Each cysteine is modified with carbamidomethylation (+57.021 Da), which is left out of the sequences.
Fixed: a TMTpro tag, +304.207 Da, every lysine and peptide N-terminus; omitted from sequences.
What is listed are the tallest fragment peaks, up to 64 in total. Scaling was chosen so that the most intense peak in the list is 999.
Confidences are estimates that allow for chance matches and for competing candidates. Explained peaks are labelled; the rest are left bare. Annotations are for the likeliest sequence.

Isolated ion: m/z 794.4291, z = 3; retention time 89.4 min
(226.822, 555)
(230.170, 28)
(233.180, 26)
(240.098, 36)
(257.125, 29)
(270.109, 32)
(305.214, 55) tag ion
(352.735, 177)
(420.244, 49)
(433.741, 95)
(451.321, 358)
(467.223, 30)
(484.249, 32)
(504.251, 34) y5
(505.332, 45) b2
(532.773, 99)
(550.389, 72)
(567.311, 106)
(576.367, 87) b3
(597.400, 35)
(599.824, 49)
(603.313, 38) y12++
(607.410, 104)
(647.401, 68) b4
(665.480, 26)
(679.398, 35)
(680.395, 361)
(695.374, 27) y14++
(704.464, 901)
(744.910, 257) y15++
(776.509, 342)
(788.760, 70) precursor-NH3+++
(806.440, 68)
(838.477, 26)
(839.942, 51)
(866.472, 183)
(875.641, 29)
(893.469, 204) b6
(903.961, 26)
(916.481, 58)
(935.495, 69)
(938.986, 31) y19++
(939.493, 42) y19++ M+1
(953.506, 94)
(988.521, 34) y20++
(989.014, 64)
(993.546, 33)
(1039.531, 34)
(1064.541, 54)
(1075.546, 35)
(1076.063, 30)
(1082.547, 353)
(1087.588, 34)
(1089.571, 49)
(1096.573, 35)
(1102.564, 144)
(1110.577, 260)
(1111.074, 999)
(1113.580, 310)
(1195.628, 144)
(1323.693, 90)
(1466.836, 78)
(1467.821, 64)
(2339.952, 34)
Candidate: TVAAMDVLAPGIGEIIGGSQR plus a sodium ion in place of a proton (+21.982 Da), site not determined (25%)

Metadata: The proteins were cleaved with trypsin. Mass spectrometer used: Orbitrap Fusion Lumos.